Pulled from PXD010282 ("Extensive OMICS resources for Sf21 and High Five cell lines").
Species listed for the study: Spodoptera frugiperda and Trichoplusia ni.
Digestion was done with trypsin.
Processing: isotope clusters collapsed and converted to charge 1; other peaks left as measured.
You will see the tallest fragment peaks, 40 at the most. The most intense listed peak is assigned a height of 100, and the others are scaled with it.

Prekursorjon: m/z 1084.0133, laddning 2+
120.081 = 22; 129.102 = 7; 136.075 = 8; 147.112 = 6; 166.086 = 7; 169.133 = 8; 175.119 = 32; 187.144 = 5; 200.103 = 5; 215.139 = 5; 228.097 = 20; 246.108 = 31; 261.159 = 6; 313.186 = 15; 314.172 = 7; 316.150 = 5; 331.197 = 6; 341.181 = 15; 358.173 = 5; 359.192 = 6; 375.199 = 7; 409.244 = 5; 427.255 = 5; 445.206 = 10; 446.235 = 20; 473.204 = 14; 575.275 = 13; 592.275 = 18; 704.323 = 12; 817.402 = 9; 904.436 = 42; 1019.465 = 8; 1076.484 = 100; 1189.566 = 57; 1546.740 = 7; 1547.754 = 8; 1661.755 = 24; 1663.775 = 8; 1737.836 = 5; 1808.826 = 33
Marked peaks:
  1076.484 y10
  1189.566 y11
  904.436 y8
  1808.826 y16
  175.119 y1
  246.108 b3
  1661.755 y15
  120.081 F immonium
  228.097 b3-H2O
  446.235 y4
  341.181 b4-H2O
  473.204 int IFDN(-nh3)
  575.275 y5
  704.323 y6
  817.402 y7
  1019.465 y9
  1547.754 y14 13C
  375.199 y3
  1546.740 y14
  331.197 a4
  261.159 int IF
  359.192 b4
  187.144 int TI-CO
  215.139 int TI
  316.150 int DSI
  358.173 y3-NH3
Possible sequences: {"SGTIFDN(-nh3)FLIGDSIEEAAER": 0.70}
Neutral mass: 2166.012 Da